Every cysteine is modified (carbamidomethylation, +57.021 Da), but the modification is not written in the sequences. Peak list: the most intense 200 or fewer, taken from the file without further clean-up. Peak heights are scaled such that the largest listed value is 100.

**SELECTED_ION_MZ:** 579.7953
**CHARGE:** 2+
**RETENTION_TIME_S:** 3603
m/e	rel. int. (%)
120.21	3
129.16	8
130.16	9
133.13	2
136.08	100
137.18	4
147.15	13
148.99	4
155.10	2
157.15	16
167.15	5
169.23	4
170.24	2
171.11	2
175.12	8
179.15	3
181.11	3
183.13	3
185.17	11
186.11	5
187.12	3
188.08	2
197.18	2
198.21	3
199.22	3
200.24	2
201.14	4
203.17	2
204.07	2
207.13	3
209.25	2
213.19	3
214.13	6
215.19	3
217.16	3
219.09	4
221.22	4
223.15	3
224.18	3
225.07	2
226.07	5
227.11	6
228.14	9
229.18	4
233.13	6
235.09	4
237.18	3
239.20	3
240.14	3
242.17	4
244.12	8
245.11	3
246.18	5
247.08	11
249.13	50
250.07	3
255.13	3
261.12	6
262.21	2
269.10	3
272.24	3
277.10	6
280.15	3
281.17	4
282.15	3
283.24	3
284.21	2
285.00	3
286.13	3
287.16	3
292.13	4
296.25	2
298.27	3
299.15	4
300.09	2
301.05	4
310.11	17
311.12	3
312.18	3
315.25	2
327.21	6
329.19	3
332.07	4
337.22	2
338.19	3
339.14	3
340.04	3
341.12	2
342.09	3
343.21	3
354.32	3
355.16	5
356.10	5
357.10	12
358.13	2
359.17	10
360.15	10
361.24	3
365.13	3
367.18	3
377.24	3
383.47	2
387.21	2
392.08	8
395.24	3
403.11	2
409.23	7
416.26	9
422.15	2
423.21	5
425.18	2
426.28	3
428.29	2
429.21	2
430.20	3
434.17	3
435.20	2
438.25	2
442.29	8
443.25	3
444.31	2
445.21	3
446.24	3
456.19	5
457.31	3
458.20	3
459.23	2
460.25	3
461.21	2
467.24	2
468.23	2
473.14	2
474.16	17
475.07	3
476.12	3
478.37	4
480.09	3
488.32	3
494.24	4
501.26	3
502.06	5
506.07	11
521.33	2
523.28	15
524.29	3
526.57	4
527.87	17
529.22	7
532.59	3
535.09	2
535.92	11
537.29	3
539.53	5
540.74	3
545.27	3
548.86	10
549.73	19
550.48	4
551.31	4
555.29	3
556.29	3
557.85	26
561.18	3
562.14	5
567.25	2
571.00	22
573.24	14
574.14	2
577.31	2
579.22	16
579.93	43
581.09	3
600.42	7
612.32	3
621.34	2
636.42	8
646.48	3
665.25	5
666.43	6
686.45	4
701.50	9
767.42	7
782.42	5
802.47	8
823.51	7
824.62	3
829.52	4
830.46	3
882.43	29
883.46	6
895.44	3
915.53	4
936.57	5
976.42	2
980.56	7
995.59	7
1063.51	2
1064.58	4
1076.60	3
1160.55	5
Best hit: YLDMLNVYK (0.99)
PTMs: none
Monoisotopic mass: 1157.5791 Da
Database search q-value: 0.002
Protein match: Exportin-1 (XPO1, O14980)
Protein positions: 714-722
Organism: Homo sapiens
Termini: one end was not made by the enzyme
Matched peaks:
* 130.16 = y1-NH3
* 147.15 = y1
* 249.13 = a2
* 277.10 = b2
* 310.11 = y2
* 392.08 = b3
* 409.23 = y3
* 523.28 = y4
* 524.29 = y4 isotope
* 571.00 = prec-H2O++
* 636.42 = y5
* 767.42 = y6
* 882.43 = y7
* 883.46 = y7 isotope

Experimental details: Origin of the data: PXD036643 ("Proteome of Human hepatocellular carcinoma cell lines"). The sample derives from Homo sapiens. Sample conditions: run type: fraction series; strain: HCCLM3; material: cultured cells; health: hepatocellular carcinoma; medium: DMEM with 10% fetal bovine serum; extract: whole-cell lysate tryptic peptides, high-pH reversed-phase fractionated; fraction: 6. Protease: trypsin. Instrument: Q Exactive HF (fragmentation by HCD). The fragment scans are low resolution (about ±0.5 m/z).